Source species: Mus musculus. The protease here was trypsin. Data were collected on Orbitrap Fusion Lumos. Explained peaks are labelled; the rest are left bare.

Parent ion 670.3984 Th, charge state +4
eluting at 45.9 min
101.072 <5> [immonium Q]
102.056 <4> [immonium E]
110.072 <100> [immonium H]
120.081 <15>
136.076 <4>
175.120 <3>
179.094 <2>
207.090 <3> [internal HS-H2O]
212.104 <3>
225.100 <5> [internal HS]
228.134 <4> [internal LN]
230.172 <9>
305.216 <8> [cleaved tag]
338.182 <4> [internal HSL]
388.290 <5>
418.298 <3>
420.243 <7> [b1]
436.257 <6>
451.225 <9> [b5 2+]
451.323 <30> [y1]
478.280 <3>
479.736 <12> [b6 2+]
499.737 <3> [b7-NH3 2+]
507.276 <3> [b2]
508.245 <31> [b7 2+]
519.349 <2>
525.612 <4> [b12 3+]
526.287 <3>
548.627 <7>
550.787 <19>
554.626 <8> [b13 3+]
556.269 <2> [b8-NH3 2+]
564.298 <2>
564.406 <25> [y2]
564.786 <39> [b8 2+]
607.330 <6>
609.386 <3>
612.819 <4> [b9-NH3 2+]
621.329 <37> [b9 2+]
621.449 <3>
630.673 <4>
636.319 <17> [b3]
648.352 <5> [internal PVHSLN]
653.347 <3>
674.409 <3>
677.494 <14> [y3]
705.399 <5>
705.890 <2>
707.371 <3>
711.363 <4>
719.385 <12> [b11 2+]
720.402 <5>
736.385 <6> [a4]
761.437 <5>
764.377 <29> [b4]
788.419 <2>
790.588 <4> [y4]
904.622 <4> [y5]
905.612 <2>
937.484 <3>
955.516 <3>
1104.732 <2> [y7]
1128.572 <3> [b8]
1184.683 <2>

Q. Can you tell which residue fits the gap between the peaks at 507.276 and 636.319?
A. They sit 129.043 apart, and that matches glutamate (E) (residue mass 129.043).

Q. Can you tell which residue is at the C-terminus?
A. Lysine, K.

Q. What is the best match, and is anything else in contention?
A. (tmtpro)-DSEQHGGLIPVHSLNLLLK(tmtpro)
Match confidence: high
Also possible: none close